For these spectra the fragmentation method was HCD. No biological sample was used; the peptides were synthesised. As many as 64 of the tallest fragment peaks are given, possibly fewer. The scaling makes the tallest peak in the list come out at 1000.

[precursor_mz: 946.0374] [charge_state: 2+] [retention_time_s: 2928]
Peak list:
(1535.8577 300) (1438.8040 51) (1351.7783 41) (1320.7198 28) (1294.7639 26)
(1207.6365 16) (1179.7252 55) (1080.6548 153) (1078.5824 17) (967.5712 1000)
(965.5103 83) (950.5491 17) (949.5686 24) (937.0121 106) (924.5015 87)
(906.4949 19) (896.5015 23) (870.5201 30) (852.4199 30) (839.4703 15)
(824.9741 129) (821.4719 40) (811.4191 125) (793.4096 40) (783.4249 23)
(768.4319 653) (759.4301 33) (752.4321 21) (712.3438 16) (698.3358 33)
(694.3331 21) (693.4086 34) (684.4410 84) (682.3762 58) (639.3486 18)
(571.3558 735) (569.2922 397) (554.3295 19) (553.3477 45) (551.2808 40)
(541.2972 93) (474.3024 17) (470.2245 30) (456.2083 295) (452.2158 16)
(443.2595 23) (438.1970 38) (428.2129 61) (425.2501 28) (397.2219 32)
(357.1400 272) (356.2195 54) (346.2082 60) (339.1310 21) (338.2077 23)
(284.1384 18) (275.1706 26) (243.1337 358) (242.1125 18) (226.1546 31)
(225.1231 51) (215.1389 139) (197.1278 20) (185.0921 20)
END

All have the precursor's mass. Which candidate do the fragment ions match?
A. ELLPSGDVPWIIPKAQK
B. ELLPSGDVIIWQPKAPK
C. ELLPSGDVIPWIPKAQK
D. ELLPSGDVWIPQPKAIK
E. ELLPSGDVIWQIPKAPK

Choice C (ELLPSGDVIPWIPKAQK). b and y ions matched: 19 for A, 14 for B, 21 for C, 14 for D and 14 for E.

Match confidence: near certain, 99%
Labelled peaks:
185.0921 → int PS
215.1389 → a2
225.1231 → b2-H2O
226.1546 → int PK
242.1125 → int PSG
243.1337 → b2
275.1706 → y2
284.1384 → int PW
338.2077 → b3-H2O
346.2082 → y3
356.2195 → b3
357.1400 → int PSGD
397.2219 → int IPW
425.2501 → int PKAQ
456.2083 → int PSGDV
474.3024 → y4
554.3295 → y5-NH3
569.2922 → int PSGDVI
571.3558 → y5
684.4410 → y6
693.4086 → int PWIPKA
694.3331 → b7-H2O
712.3438 → b7
759.4301 → y14-H2O(2+)
768.4319 → y14(2+)
783.4249 → a8
793.4096 → b8-H2O
811.4191 → b8
824.9741 → y15(2+)
870.5201 → y7
906.4949 → b9-H2O
924.5015 → b9
950.5491 → y8-NH3
967.5712 → y8
1080.6548 → y9
1179.7252 → y10
1207.6365 → b11
1320.7198 → b12
1351.7783 → y12
1438.8040 → y13
1535.8577 → y14